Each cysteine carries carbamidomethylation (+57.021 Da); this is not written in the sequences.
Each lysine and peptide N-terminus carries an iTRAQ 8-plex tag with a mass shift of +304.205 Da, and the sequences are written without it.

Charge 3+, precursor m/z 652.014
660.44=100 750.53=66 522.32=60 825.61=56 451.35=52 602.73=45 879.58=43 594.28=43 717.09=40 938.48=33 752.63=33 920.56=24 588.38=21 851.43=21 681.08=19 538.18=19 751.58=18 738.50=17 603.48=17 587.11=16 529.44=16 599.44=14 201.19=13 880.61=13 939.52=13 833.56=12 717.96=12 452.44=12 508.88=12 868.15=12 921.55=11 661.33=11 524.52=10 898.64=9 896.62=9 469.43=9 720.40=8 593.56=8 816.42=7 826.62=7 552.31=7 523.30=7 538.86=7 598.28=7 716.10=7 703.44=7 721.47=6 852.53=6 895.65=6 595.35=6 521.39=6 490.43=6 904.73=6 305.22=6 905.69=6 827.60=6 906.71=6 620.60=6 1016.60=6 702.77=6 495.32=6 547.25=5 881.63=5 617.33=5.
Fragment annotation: 451.35 = y1+, 452.44 = y1+ M+1, 508.88 = y6++, 522.32 = y2+, 523.30 = y2+ M+1, 529.44 = b8-H2O++, 538.18 = b8++, 552.31 = y7++, 594.28 = b3+, 595.35 = b3+ M+1, 602.73 = b9++, 660.44 = b10++, 681.08 = y10++, 717.09 = b11++, 720.40 = b5-H2O+, 738.50 = y11++ or b5+, 750.53 = y4+, 751.58 = y4+ M+1, 752.63 = b12++, 851.43 = b6+, 852.53 = b6+ M+1, 879.58 = y5+, 880.61 = y5+ M+1, 938.48 = b7+, 939.52 = b7+ M+1, 1016.60 = y6+
Matches:
1) SSDGSLSHEDLAK (99%)
PTMs: only the fixed ones
Formula: C68[13C]14H136N22[15N]2O30
Calculated mass: 1953.0265 Da
Precursor neutral mass: 1953.020 Da
Order taken from the database: S1-D3, G4-L6

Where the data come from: Species sampled: Rattus rattus. Experimental condition: material: INS-1E insulinoma cells; strain: INS-1E. Enzyme used for proteolysis: trypsin. The spectra come from LTQ Orbitrap Velos, and fragmentation was by CID. Low-resolution MS/MS; allow 0.5 m/z on fragment masses.